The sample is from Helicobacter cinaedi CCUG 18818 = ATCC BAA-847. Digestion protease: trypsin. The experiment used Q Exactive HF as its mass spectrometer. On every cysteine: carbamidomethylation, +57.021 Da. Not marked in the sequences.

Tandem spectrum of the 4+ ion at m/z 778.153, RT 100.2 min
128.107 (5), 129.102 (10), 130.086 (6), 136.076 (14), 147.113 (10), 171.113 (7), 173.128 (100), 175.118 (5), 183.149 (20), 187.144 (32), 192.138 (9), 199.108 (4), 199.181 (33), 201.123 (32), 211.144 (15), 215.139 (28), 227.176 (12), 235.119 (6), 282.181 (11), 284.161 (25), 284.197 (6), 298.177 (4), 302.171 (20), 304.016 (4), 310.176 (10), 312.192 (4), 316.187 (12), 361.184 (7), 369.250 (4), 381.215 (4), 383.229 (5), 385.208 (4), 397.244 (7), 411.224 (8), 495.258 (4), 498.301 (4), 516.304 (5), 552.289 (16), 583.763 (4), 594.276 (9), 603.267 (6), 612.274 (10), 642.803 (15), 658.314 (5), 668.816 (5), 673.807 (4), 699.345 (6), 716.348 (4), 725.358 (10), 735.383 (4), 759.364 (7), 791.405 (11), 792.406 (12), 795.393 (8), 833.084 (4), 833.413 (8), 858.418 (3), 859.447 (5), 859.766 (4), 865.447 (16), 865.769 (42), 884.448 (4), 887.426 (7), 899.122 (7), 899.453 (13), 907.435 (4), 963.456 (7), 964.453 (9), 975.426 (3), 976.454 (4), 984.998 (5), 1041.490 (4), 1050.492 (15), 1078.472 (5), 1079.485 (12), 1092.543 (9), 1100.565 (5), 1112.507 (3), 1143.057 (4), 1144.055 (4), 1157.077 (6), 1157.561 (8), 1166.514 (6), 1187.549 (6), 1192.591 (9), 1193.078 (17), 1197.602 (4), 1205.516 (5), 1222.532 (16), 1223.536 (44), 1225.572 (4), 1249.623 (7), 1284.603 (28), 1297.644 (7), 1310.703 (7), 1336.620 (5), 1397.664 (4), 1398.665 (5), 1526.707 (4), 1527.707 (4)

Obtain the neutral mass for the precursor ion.
From (m/z − 1.00728) × 4 we get 3108.583 Da.

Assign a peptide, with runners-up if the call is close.
SITLTPLAESQSNKLELPHYQTYNAYK
Match confidence: almost certain, 99%

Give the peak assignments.
147.113 → y1+
310.176 → y2+
381.215 → y3+
495.258 → y4+
658.314 → y5+
759.364 → y6+
887.426 → y7+
1050.492 → y8+
1187.549 → y9+
594.276 → y9++
1284.603 → y10+
642.803 → y10++
1397.664 → y11+
699.345 → y11++
1526.707 → y12+
884.448 → y14++
984.998 → y16++
1092.543 → y18++
1157.077 → y19++
1192.591 → y20++
795.393 → y20+++
833.084 → y21+++
1297.644 → y22++
865.447 → y22+++
899.122 → y23+++
201.123 → b2+
302.171 → b3+
516.304 → b5+
129.102 → y1-H2O+
130.086 → y1-NH3+
284.161 → b3-H2O+
397.244 → b4-H2O+
498.301 → b5-H2O+
173.128 → a2+
171.113 → int. TP-CO
183.149 → int. PL-CO
187.144 → int. IT-CO
199.108 → int. TP
211.144 → int. PL
215.139 → int. IT
235.119 → int. PH
282.181 → int. PLA
298.177 → int. TLT-H2O
312.192 → int. LTP
316.187 → int. TLT
383.229 → int. TPLA
411.224 → int. PLAE
136.076 → Y immonium
833.413 → y21+++ 13C
899.453 → y23+++ 13C
1398.665 → y11+ 13C
1527.707 → y12+ 13C

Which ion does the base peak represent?
The signal at m/z 173.128 is annotated a2+: the first 2 residues (SI), charge 1+, minus CO.

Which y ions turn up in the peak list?
y1, y2, y3, y4, y5, y6, y7, y8, y9, y10, y11, y12, y14, y16, y18, y19, y20, y21, y22 and y23.

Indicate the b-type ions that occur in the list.
b2, b3 and b5.

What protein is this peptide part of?
NADH dehydrogenase subunit G (nuoG, A0AAI8MLV2), residues 703 to 729.